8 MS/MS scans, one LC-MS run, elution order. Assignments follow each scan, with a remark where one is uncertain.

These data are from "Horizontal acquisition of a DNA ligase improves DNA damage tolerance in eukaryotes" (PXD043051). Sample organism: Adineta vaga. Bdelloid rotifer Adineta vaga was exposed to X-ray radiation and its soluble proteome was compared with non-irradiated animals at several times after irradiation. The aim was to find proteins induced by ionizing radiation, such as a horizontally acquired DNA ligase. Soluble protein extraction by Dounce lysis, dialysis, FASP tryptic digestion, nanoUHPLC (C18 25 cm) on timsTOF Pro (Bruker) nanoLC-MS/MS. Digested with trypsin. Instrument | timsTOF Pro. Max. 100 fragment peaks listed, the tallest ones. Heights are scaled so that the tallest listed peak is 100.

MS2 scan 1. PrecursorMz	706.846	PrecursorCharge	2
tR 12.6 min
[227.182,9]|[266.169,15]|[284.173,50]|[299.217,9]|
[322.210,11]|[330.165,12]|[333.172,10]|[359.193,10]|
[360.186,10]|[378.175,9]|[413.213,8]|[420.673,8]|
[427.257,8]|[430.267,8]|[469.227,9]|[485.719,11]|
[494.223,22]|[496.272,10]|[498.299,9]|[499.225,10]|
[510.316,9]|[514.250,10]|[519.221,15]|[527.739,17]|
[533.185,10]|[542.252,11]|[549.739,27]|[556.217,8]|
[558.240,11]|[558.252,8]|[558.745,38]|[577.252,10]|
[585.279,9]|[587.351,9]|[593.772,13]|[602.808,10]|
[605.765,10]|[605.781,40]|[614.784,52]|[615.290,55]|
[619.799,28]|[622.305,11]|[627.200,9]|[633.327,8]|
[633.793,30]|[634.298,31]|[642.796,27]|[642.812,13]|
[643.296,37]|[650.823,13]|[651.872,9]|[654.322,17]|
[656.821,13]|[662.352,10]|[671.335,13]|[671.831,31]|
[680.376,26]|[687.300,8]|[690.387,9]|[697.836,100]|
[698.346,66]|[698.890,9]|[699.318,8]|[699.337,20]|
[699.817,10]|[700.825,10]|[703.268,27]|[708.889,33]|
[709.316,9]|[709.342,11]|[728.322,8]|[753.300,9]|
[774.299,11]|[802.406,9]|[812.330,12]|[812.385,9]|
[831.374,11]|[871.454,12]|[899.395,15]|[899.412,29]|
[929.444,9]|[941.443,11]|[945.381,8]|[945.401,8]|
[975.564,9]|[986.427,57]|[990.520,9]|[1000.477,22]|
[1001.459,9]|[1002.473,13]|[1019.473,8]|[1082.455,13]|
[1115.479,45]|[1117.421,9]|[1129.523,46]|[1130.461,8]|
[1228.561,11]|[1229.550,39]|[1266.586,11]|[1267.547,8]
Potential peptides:
1) ALLESH[Carbamidomethyl]YEEHK - outside chance, 35%
2) AILESH[Carbamidomethyl]YEEHK - outside chance, 35%
I/L variants: identical fragment masses.
Observed mass: 1411.677 Da
Matched peaks, assuming the first:
  284.173 y2
  330.165 int(LES)
  413.213 y3
  427.257 b4
  496.272 b5-H2O
  542.252 y4
  558.240 y8^2
  605.781 y9-H2O^2
  614.784 y9^2
  615.290 y9^2+i
  633.793 b10^2
  634.298 b10^2+i
  671.335 y10^2
  687.300 y5-H2O
  697.836 precursor-H2O^2
  899.395 y6
  986.427 y7
  1000.477 b8
  1115.479 y8
  1129.523 b9
  1228.561 y9
  1266.586 b10

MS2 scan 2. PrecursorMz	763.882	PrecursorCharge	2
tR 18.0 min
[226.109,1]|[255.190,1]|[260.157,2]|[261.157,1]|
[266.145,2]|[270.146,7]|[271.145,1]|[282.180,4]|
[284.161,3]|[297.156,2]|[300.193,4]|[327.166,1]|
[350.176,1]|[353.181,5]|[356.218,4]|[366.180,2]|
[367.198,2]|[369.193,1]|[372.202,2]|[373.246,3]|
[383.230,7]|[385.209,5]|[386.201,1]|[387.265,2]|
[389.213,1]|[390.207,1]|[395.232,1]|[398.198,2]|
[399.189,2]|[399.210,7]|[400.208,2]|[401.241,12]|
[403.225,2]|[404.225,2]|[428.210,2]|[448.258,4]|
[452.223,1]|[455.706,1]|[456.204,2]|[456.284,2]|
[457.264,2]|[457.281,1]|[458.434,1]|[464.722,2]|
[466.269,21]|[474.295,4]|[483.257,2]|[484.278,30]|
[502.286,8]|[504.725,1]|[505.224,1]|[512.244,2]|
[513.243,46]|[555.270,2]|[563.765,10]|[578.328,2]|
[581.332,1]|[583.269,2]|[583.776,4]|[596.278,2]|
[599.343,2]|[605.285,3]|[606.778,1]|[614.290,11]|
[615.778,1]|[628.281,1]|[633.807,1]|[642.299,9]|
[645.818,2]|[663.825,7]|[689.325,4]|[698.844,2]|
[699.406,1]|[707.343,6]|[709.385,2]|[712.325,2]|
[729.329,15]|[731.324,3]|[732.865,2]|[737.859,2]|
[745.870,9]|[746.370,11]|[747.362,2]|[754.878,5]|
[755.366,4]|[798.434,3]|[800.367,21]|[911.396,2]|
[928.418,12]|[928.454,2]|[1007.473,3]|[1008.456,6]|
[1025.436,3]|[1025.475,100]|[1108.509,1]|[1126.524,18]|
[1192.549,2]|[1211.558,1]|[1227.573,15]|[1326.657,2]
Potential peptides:
1) LSVTTPQASQDSHR - favoured, 75%
Observed mass: 1525.749 Da
Matched peaks:
  282.180 b3-H2O
  297.156 int(PQA)
  300.193 b3
  327.166 int(TPQ)
  373.246 a4
  383.230 b4-H2O
  399.210 y3
  401.241 b4
  455.706 y8-H2O^2
  456.204 y8-NH3^2
  464.722 y8^2
  474.295 a5
  484.278 b5-H2O
  502.286 b5
  504.725 y9-NH3^2
  505.224 y9-NH3^2+i
  512.244 int(PQASQ)
  513.243 y9^2
  563.765 y10^2
  581.332 b6-H2O
  599.343 b6
  605.285 y11-H2O^2
  614.290 y11^2
  642.299 y5
  663.825 y12^2
  707.343 y13^2
  709.385 b7-H2O
  729.329 y6
  754.878 precursor-H2O^2
  755.366 precursor-NH3^2
  798.434 b8
  800.367 y7
  911.396 y8-NH3
  928.418 y8
  1007.473 y9-H2O
  1008.456 y9-NH3
  1025.475 y9
  1108.509 y10-H2O
  1126.524 y10
  1227.573 y11
  1326.657 y12

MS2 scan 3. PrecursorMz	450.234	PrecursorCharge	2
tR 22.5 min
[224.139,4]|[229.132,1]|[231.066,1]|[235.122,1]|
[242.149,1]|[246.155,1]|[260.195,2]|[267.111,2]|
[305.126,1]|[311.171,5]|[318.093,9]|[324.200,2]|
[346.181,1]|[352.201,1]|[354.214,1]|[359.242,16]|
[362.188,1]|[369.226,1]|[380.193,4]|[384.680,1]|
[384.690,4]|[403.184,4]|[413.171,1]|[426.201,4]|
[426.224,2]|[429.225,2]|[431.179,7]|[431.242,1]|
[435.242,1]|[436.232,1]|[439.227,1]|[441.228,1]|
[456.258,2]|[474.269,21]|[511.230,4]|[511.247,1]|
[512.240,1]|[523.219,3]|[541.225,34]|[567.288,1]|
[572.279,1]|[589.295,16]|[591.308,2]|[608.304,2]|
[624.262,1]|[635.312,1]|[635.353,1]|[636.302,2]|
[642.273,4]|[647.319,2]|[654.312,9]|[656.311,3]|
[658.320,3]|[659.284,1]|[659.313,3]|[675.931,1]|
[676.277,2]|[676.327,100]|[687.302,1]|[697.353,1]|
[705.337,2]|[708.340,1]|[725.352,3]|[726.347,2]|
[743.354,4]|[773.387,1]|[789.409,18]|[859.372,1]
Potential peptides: no reliable match
Observed mass: 898.453 Da

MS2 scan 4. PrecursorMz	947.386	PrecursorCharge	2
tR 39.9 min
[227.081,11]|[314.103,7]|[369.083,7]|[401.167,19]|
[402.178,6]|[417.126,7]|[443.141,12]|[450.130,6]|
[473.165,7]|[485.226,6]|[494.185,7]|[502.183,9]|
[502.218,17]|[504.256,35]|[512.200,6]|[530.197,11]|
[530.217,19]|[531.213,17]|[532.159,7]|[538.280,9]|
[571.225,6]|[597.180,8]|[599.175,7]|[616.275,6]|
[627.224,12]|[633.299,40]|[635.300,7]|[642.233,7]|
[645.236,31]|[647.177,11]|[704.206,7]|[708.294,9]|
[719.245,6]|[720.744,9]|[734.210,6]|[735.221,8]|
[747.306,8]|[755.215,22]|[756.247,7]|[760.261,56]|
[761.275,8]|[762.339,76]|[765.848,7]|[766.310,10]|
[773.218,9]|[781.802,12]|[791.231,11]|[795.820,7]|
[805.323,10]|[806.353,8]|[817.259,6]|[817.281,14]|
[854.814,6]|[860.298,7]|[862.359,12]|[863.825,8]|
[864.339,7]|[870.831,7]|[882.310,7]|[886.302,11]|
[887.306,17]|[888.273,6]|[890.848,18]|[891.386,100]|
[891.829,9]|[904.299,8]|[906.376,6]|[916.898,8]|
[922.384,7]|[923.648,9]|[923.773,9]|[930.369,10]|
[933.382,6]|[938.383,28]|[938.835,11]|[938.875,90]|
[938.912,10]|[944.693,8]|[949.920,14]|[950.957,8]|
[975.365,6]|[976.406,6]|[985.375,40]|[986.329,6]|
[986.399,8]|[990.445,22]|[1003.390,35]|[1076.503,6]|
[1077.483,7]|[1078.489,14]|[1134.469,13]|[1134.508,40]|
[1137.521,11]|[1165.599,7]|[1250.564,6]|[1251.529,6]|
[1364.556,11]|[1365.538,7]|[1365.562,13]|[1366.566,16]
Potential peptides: unidentified
Observed mass: 1892.757 Da

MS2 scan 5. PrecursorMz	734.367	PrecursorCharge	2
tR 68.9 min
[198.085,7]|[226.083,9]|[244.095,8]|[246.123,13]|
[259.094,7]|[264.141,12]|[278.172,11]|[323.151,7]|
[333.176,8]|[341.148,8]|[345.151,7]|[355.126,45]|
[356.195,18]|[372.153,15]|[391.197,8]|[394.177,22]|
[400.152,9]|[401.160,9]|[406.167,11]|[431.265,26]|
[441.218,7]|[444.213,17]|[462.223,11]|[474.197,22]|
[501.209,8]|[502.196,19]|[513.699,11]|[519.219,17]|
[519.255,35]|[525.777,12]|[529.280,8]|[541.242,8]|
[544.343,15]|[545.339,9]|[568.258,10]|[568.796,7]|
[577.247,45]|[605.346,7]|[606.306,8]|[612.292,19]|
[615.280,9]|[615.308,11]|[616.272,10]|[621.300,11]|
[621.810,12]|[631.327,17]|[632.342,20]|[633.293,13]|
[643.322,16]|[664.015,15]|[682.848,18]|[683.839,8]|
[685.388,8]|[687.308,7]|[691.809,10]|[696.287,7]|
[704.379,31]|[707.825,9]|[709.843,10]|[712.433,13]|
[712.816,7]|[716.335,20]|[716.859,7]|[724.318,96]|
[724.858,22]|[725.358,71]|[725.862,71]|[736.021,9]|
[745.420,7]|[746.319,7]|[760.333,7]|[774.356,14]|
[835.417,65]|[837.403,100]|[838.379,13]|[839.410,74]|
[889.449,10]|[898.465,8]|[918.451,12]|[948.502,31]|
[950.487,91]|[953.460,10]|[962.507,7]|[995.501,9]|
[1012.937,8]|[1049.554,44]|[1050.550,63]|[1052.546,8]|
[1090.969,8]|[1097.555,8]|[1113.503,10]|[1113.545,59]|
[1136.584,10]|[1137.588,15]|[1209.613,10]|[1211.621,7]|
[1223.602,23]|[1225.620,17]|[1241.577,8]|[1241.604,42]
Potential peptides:
1) QENFIMC[Carbamidomethyl]INLGK at M+1 - secure, 99%
PTMs: carbamidomethylation on C7
Chemical formula: C63H103N17O19S2
Observed mass: 1466.719 Da (M+1 peak)
Matched peaks:
  355.126 b3-NH3
  372.153 b3
  431.265 y4
  501.209 b4-H2O
  502.196 b4-NH3
  519.219 b4
  544.343 y5
  615.280 b5-NH3
  704.379 y6
  724.858 precursor-H2O^2
  725.358 precursor-NH3^2
  725.862 precursor-NH3^2+i
  746.319 b6-NH3
  835.417 y7
  948.502 y8
  1209.613 y10

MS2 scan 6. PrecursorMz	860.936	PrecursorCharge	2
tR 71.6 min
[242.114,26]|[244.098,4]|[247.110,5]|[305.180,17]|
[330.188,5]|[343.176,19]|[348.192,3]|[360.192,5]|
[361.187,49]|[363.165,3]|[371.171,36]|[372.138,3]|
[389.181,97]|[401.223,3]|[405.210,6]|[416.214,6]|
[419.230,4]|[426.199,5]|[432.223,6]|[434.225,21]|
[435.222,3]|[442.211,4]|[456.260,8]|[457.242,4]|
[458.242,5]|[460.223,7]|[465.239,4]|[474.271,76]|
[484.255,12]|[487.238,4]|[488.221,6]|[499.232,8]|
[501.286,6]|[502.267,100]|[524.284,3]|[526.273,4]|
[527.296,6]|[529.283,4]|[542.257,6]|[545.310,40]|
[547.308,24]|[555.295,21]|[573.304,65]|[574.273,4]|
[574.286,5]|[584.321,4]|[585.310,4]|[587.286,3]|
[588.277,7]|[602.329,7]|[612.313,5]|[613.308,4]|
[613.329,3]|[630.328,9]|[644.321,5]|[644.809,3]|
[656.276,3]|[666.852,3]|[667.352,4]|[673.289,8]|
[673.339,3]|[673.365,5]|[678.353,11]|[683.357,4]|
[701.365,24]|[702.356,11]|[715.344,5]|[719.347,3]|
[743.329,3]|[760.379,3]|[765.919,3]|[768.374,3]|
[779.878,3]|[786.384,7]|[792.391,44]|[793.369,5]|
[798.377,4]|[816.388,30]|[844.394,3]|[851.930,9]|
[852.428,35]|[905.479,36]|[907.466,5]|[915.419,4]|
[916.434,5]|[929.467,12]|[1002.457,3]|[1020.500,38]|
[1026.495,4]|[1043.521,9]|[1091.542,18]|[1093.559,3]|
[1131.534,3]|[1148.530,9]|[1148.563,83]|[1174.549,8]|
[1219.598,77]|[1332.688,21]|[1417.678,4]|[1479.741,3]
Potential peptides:
1) PGSFIAGADINMLESAK - secure, 99%
PTMs: none
Chemical formula: C75H121N19O25S
Observed mass: 1719.857 Da
Matched peaks:
  242.114 b3
  305.180 y3
  348.192 int(SFI)
  361.187 a4
  371.171 b4-H2O
  389.181 b4
  416.214 y4-H2O
  419.230 int(SFIA)
  434.225 y4
  474.271 a5
  484.255 b5-H2O
  488.221 int(NMLE)
  502.267 b5
  545.310 a6
  547.308 y5
  555.295 b6-H2O
  573.304 b6
  602.329 a7
  612.313 b7-H2O
  630.328 b7
  666.852 y13^2
  667.352 y13^2+i
  673.365 a8
  678.353 y6
  683.357 b8-H2O
  701.365 b8
  792.391 y7
  798.377 b9-H2O
  816.388 b9
  851.930 precursor-H2O^2
  852.428 precursor-NH3^2
  905.479 y8
  929.467 b10
  1020.500 y9
  1026.495 b11-NH3
  1043.521 b11
  1091.542 y10
  1131.534 y11-NH3
  1148.563 y11
  1174.549 b12
  1219.598 y12
  1332.688 y13
  1479.741 y14

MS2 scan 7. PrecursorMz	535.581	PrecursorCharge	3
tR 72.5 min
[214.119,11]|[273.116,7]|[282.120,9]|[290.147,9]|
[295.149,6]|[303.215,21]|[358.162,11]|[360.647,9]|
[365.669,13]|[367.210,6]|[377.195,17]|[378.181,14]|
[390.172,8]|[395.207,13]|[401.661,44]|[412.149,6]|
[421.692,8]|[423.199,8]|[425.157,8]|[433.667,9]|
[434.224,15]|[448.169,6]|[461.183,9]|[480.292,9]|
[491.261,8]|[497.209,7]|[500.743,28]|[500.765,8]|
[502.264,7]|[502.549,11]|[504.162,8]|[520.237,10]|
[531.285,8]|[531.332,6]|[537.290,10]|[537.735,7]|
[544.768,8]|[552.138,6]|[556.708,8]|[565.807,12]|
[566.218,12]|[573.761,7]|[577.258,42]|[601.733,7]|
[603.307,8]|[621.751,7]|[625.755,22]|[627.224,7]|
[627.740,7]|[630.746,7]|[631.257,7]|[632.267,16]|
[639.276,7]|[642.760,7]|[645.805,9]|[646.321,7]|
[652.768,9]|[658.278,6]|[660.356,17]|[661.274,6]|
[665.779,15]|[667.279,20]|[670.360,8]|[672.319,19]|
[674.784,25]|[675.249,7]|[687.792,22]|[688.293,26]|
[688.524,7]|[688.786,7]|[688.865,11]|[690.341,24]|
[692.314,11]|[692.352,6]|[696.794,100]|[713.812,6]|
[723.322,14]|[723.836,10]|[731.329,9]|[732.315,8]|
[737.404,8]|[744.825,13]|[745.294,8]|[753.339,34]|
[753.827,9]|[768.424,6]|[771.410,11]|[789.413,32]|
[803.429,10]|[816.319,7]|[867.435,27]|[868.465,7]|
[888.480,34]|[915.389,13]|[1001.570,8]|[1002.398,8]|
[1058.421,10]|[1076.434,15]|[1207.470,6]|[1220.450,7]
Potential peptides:
1) VIAAMYDLIGETDR, carrying a calcium ion in place of two protons (+37.947 Da) at an undetermined site - probable, 90%
Observed mass: 1603.721 Da
Matched peaks:
  273.116 y2-NH3
  290.147 y2
  520.237 y4
  577.258 y5
  625.755 y10^2
  652.768 y11-NH3^2
  661.274 y11^2
  687.792 y12-H2O^2
  688.293 y12-H2O^2+i
  690.341 y6
  696.794 y12^2
  744.825 y13-NH3^2
  753.339 y13^2
  803.429 y7
  915.389 b8

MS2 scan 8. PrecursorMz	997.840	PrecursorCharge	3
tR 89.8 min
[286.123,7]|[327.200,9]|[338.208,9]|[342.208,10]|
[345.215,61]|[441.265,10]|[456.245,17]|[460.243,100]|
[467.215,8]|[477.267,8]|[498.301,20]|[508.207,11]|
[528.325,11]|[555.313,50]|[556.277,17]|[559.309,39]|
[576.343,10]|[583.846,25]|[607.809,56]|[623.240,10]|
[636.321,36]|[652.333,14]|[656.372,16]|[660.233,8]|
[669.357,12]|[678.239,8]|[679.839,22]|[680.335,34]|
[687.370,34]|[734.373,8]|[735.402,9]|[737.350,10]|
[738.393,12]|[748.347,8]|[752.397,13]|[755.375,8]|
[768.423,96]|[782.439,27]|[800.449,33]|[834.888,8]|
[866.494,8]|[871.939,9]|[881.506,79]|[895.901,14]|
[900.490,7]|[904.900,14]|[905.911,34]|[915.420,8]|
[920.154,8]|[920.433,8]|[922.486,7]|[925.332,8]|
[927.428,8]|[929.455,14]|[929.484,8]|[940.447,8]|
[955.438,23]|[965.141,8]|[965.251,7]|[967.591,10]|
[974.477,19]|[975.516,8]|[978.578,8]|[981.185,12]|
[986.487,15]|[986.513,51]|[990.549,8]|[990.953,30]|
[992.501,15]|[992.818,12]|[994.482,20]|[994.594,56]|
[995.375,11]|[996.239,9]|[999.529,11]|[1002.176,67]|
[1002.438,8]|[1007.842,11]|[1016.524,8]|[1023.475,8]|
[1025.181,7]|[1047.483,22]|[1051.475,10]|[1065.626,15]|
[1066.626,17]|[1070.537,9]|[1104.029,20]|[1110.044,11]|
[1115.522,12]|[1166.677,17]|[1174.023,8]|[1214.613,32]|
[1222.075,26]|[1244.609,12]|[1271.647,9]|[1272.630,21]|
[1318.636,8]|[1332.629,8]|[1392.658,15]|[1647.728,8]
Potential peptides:
1) IVENVNVIIATYGDDSGPM[Oxidation]GELQVDPTK at M+1 - favoured, 70%
2) IVENVNVIIATYGDDSGP[Oxidation]MGELQVDPTK at M+1 - outside chance, 20%
The doubt is over which residue is modified.
Observed mass: 2990.498 Da (M+1 peak)
Matched peaks, assuming the first:
  327.200 y3-H2O
  342.208 b3
  345.215 y3
  456.245 b4
  460.243 y4
  555.313 b5
  559.309 y5
  652.333 b6-NH3
  669.357 b6
  687.370 y6
  768.423 b7
  782.439 y7-H2O
  800.449 y7
  881.506 b8
  929.484 y8
  986.513 y9
  994.594 b9
  1065.626 b10
  1066.626 b10+i
  1115.522 y10-H2O
  1166.677 b11